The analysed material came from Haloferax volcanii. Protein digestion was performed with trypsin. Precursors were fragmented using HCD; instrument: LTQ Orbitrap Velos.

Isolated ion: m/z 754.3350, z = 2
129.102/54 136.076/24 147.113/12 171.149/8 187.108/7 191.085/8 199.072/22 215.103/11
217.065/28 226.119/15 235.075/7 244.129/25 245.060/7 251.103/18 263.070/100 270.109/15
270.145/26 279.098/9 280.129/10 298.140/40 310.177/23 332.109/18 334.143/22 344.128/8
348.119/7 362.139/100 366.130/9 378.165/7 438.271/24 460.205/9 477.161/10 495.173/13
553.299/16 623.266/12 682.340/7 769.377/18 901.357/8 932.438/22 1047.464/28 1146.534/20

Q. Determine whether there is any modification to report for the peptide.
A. Yes, as follows: oxidation on M1.

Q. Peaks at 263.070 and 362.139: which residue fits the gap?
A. The peaks are 99.069 apart, matching valine (V) with residue mass 99.068.

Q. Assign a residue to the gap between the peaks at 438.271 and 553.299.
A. A residue mass of 115.027, that of aspartate (D), matches the observed gap of 115.028.

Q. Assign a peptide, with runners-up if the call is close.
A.
#1 M(ox)DVVDYSEDKYK (prob. 99%)

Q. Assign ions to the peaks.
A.
129.102,y1-H2O+
136.076,immonium Y
147.113,y1+
187.108,internal DV-CO
199.072,b2-CH4SO+
215.103,internal DV
235.075,a2+
244.129,internal DK
245.060,b2-H2O+
251.103,internal YS
263.070,b2+
279.098,internal DY
298.140,b3-CH4SO+
310.177,y2+
332.109,internal SED
334.143,a3+
344.128,b3-H2O+
348.119,internal DYS-H2O
362.139,b3+
366.130,internal DYS
378.165,internal VDY
438.271,y3+
460.205,internal SEDK
495.173,internal DYSE
553.299,y4+
682.340,y5+
769.377,y6+
932.438,y7+
1047.464,y8+
1146.534,y9+

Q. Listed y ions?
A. y1, y2, y3, y4, y5, y6, y7, y8 and y9.

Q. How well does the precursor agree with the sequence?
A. Compared with the calculated m/z (754.3347), the error amounts to +0.4 ppm.

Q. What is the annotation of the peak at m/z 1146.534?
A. The peak at m/z 1146.534 belongs to y9+, i.e. the last 9 residues (VDYSEDKYK), charge 1+.